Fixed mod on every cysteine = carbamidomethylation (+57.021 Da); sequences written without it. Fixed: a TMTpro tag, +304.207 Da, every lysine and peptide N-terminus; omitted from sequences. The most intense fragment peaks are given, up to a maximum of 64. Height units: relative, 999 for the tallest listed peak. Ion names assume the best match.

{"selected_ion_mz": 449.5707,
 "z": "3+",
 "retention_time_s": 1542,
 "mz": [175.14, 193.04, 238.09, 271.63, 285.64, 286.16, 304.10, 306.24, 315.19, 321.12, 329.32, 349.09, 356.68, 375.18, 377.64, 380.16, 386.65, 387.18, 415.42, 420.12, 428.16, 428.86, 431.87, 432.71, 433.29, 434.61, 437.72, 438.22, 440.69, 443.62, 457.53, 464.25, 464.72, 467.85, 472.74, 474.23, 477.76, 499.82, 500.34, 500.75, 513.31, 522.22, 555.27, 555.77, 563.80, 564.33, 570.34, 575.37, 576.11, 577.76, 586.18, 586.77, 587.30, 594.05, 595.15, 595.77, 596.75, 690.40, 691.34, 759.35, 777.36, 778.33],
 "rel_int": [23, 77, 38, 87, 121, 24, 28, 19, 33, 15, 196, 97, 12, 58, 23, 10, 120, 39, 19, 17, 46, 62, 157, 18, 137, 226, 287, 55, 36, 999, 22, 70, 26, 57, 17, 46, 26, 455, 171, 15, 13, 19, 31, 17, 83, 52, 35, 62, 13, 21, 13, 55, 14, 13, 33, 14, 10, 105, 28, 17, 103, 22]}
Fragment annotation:
* 175.14 = y1+
* 304.10 = y2+
* 375.18 = y3+
* 474.23 = y4+
* 575.37 = y5+
* 690.40 = y6+
* 777.36 = y7+
* 433.29 = b1+
* 570.34 = b2+
* 285.64 = b2++
* 329.32 = b3++
* 386.65 = b4++
* 586.77 = b8++
* 443.62 = prec-H2O+++
* 691.34 = y6+ isotope
* 778.33 = y7+ isotope
Possible peptides:
  QHSDTVAER | very high
PTMs: only the fixed ones
Formula: C49[13C]7H92N16[15N]2O20
Measured neutral mass: 1345.690 Da

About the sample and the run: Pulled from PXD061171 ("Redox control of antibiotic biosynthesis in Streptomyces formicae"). The origin of the sample is Streptomyces formicae. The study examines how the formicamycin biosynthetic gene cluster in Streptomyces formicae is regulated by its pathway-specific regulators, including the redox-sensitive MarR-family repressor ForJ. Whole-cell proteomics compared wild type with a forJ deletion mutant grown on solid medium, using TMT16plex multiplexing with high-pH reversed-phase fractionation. Sample conditions: material: whole-cell biomass; medium: SFM agar; time: 5 days growth. Proteins were subjected to digestion with trypsin. MS2 spectra: CID, acquired on Orbitrap Eclipse. Expect fragment mass errors of up to 0.5 m/z.